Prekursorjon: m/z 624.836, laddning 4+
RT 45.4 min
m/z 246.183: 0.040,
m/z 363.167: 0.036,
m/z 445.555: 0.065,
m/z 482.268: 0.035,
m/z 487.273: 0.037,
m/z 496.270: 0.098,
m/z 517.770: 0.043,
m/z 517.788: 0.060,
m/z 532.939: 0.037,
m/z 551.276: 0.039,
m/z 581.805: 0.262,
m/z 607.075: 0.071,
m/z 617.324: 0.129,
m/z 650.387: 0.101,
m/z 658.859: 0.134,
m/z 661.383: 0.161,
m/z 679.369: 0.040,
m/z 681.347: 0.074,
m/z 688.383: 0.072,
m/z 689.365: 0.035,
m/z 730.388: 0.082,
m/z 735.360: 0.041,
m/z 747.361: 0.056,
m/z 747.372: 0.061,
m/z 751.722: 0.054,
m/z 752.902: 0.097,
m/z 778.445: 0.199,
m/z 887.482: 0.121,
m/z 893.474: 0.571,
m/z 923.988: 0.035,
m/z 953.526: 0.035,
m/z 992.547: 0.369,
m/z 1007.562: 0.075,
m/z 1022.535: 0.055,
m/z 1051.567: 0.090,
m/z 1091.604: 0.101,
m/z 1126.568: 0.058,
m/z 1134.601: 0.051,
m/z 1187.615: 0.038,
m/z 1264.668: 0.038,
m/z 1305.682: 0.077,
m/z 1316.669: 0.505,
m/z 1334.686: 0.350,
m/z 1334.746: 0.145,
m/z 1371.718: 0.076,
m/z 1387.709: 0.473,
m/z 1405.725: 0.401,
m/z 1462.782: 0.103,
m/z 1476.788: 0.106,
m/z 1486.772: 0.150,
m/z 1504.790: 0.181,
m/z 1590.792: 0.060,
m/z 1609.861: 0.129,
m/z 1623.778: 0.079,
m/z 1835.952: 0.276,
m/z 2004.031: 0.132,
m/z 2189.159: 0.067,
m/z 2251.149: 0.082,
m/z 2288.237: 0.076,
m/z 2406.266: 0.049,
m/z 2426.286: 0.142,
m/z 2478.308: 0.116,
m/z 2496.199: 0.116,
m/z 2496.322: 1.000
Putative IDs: {"AHVGKPAPEFQATAVVDGAFKEVK": "high, 99%"}
Calculated mass: 2495.3173 Da
Backbone bonds with an ion: 16 of 23
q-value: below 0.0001
Assignments: 246.183 y2, 650.387 y5, 778.445 y7, 893.474 y8, 992.547 y9, 1091.604 y10, 1334.746 y13, 1462.782 y14, 1609.861 y15, 1835.952 y17, 2004.031 y19, 2189.159 y21, 730.388 y21+++, 2288.237 y22, 607.075 y23++++, 661.383 b7, 887.482 b9, 517.770 b10++, 581.805 b11++, 617.324 b12++, 1334.686 b13, 1405.725 b14, 1504.790 b15, 752.902 b15++, 923.988 b19++, 2251.149 b22, 658.859 y13-H2O++, 1316.669 b13-H2O, 1387.709 b14-H2O, 1486.772 b15-H2O, 2496.322 precursor

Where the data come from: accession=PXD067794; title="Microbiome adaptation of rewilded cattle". This sample is of Bos taurus origin. Recorded for this sample: material: feces; setting: rewilded free-ranging herd, forest and coastal foraging; extract: microbial cell protein, in-gel tryptic digest. Peptides were generated by digestion with trypsin. The instrument used was timsTOF Pro.